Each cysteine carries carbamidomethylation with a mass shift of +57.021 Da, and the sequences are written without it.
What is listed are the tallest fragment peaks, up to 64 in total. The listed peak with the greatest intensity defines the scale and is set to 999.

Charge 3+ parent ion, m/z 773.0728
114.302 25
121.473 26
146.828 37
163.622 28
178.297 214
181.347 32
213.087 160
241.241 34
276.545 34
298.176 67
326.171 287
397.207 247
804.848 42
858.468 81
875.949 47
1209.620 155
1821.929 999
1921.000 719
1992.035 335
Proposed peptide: (+26)-EGLAVAEEALVDHVAELTATPR
ID confidence: possible
Peak annotations: 1821.929 is y17; 1921.000 is y18; 1992.035 is y19; 326.171 is b3; 397.207 is b4; 213.087 is b2; 1209.620 is y11; 858.468 is y8; 298.176 is a3; 875.949 is y16++

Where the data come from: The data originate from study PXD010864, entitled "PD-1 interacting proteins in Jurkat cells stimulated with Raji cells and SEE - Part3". Species sampled: Homo sapiens. Digestion: trypsin. Instrument = Orbitrap Fusion Lumos. Where isotope peaks gave a fragment's charge, it was converted to its singly charged m/z.